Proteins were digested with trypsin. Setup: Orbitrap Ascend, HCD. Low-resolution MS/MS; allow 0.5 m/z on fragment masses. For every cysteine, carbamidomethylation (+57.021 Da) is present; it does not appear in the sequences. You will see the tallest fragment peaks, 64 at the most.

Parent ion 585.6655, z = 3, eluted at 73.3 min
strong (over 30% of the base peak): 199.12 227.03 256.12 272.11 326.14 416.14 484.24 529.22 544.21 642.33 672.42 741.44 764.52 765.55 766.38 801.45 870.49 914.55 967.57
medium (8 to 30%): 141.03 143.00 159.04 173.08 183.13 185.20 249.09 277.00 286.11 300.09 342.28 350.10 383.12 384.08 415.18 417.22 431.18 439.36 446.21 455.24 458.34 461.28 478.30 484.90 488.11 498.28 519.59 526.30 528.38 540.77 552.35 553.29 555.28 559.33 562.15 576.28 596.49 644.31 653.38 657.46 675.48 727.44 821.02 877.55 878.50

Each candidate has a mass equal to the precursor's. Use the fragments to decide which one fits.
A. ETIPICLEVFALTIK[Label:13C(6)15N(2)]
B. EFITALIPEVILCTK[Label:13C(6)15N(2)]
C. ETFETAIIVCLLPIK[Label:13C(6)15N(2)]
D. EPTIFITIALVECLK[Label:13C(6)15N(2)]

Pick B, EFITALIPEVILCTK[Label:13C(6)15N(2)]. Matched b and y ions per candidate: 4 for A, 12 for B, 2 for C and 3 for D.

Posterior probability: 0.99
Explained peaks: 249.09 a2, 256.12 y2, 277.00 b2, 416.14 y3, 484.24 y8++, 529.22 y4, 540.77 y9++, 544.21 b5-H2O, 562.15 b5, 642.33 y5, 741.44 y6, 870.49 y7, 967.57 y8